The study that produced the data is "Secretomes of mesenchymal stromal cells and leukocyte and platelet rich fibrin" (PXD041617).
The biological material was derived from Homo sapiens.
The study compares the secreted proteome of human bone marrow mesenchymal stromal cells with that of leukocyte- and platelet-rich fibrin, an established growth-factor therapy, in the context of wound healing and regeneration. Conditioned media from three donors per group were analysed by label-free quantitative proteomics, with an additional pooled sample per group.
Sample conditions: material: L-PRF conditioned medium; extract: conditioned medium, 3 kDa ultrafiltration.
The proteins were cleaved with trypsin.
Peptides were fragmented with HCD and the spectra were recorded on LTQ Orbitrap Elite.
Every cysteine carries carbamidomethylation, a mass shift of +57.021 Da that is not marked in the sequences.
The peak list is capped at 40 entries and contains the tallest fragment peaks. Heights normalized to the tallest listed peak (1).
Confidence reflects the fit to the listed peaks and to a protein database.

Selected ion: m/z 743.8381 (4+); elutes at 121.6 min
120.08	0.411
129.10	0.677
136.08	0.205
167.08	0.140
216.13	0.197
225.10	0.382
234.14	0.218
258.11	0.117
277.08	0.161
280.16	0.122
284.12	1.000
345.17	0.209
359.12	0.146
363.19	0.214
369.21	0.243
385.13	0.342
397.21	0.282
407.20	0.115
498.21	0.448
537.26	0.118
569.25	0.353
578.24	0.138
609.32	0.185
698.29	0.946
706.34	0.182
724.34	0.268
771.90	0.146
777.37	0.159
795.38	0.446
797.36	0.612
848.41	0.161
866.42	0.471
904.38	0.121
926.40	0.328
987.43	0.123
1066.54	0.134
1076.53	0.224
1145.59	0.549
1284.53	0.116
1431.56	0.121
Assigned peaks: 234.14: y2 +SK | 363.19: y3 +E | 609.32: y5 +FV | 724.34: y6 +D | 795.38: y7 +A | 866.42: y8 +A | 1145.59: y11 +PS(-h2o)L | 225.10: b2 +SH | 385.13: b3 +C | 498.21: b4 +I | 569.25: b5 +A | 698.29: b6 +E | 797.36: b7 +V | 926.40: b8 +E | 578.24: b10^2 +ND | 1284.53: b11 +E | 1431.56: b12 +M(ox) | 129.10: y1-H2O | 216.13: y2-H2O | 345.17: y3-H2O | 706.34: y6-H2O | 777.37: y7-H2O | 848.41: y8-H2O | 167.08: int PS(-h2o) | 258.11: int AAD | 277.08: int EM(ox) | 280.16: int LPS(-h2o) | 284.12: int PAD | 359.12: int END | 397.21: int PADL | 537.26: int PS(-h2o)LAAD | 120.08: Imm-F
Best candidate: SHCIAEVENDEM(ox)PADLPS(-h2o)LAADFVESK (confidence 0.45) / SHCIAEVENDEM(ox)PAD(-h2o)LPSLAADFVESK (confidence 0.20)
Positional isomers that this scan does not fully resolve.
Observed mass: 2971.323 Da